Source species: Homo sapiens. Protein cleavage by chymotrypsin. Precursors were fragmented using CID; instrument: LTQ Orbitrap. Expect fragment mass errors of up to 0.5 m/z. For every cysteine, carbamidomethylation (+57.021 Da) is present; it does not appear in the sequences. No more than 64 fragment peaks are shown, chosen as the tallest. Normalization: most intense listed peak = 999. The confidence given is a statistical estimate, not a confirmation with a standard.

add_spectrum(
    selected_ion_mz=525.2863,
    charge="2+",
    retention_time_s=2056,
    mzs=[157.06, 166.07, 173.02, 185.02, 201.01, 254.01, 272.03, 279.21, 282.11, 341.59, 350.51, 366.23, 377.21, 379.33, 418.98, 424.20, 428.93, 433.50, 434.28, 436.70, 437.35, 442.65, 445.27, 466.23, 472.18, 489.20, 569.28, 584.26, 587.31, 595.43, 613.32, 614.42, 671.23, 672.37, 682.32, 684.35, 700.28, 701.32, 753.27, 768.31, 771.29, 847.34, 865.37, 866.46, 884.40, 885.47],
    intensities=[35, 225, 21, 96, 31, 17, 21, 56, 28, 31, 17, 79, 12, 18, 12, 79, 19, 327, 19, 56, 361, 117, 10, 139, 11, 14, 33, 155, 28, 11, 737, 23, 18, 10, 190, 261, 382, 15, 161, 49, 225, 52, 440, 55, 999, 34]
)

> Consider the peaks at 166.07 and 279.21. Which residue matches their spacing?
The gap is 113.14, which matches leucine or isoleucine (L/I), residue mass 113.08.

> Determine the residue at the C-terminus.
Phenylalanine (F).

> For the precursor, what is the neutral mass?
Neutral mass = 2 × (m/z − 1.00728) = 1048.558 Da.

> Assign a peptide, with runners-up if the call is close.
AIPPSFASIF (confidence 99%)

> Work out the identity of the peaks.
{"157.06": "a2", "166.07": "y1", "185.02": "b2", "279.21": "y2", "282.11": "b3", "366.23": "y3", "437.35": "y4", "466.23": "b5", "584.26": "y5", "613.32": "b6", "614.42": "b6 iso1", "684.35": "b7", "753.27": "b8-18", "768.31": "y7", "771.29": "b8", "847.34": "y8-18", "865.37": "y8", "884.40": "b9", "885.47": "b9 iso1"}

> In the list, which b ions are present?
b2, b3, b5, b6, b7, b8 and b9.

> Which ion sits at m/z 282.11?
The peak at m/z 282.11 is assigned to b3, which represents the first 3 residues (AIP), charge 1+.

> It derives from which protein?
Immunoglobulin heavy constant mu (IGHM, P01871), residues 226 to 235; the same sequence is also encoded elsewhere (other genes: 1).